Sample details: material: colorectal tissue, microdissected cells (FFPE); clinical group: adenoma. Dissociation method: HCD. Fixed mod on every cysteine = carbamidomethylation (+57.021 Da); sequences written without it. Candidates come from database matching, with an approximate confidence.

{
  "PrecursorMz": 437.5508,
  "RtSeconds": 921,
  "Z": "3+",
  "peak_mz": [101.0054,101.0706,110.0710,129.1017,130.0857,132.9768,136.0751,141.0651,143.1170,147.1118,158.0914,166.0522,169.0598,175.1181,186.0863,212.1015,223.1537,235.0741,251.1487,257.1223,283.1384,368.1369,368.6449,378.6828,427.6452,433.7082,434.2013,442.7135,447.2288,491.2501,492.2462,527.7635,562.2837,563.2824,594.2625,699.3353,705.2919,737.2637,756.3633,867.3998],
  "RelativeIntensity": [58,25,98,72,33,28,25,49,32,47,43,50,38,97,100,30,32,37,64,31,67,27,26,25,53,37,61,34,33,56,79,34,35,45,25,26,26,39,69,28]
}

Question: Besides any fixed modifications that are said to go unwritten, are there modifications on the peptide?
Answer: Negative.

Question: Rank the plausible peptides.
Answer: ANAAVQGHASQEK
Chance of being right: 99%
Close rivals: nothing close

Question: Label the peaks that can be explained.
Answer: 101.0706 = immonium Q; 110.0710 = immonium H; 129.1017 = y1-H2O; 130.0857 = y1-NH3; 147.1118 = y1; 158.0914 = a2; 169.0598 = b2-NH3; 186.0863 = b2; 257.1223 = b3; 378.6828 = y7++; 433.7082 = y8-H2O++; 434.2013 = y8-NH3++; 442.7135 = y8++; 492.2462 = y9++; 527.7635 = y10++; 562.2837 = y5; 563.2824 = y11++; 699.3353 = y6; 756.3633 = y7; 867.3998 = y8-NH3

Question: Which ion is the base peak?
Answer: mz=186.0863; ion=b2; description=the first 2 residues (AN), charge 1+

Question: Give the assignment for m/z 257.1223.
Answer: The ion observed at m/z 257.1223 is b3. It represents the first 3 residues (ANA), charge 1+.